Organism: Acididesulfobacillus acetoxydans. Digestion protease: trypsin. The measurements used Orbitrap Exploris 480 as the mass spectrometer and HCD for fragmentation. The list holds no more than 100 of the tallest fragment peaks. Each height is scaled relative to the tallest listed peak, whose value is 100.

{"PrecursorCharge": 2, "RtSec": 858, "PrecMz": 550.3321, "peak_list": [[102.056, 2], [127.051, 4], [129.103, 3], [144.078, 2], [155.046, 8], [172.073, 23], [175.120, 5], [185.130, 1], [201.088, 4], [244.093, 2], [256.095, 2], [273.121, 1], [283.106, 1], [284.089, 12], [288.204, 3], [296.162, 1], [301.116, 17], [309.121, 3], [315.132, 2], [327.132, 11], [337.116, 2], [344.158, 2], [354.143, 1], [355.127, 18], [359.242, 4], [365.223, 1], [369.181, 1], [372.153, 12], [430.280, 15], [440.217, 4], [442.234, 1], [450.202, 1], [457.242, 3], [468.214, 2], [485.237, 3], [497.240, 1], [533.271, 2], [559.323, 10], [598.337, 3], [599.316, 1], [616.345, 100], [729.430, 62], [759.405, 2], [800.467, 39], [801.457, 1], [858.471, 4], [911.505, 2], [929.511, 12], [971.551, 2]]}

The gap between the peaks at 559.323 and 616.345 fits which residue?
Gap of 57.022 observed, consistent with residue mass 57.021 for glycine (G).

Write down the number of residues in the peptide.
Number of residues: 10.

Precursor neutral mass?
The neutral mass is 1098.650 Da, from (m/z − 1.00728) × 2.

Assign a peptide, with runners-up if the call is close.
1. LKEIGAEALR, 98%

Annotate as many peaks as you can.
175.120 y1
288.204 y2
359.242 y3
559.323 y5
616.345 y6
729.430 y7
365.223 y7 2+
858.471 y8
598.337 y6-H2O
599.316 y6-NH3
185.130 int. AL
201.088 int. AE
102.056 Imm-E
Likely interfering peptide: GNEALGEAAIR (2+, m/z 550.79): b2 172.073, b3 301.116, b4 372.153, y4 430.280, b5 485.237, y8 800.467, y9 929.511